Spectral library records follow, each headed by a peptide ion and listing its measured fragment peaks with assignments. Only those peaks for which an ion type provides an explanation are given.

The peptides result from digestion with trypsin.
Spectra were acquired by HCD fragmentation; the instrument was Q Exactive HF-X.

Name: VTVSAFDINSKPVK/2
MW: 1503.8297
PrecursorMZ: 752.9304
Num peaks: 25
120.082 4 immonium F
129.104 10 y1-18
130.088 4 y1-17
147.115 11 y1
173.131 16 a2
183.115 13 b2-18
187.110 4 internal-VS
201.127 22 b2
282.185 17 b3-18
343.239 14 y3
440.257 3 b5-18
515.788 12 y9-17^2
559.821 4 y10^2
603.342 11 y11^2
652.875 12 y12^2
672.417 6 y6
703.396 8 y13^2
743.920 5 prec-18^2
785.499 7 y7
900.529 13 y8
1030.568 100 y9-17
1047.598 19 y9
1118.634 10 y10
1205.670 22 y11
1304.744 7 y12
Conf.: very strong

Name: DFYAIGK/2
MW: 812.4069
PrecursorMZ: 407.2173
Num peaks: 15
120.083 81 immonium F
129.104 39 y1-18
130.088 14 y1-17
136.078 31 immonium Y
147.115 35 y1
186.126 7 y2-18
187.110 6 y2-17
204.137 30 y2
235.111 100 a2
242.153 4 internal-AIG
263.107 7 b2
317.223 18 y3
382.182 28 internal-FYA
388.261 14 y4
551.326 24 y5
Conf.: very strong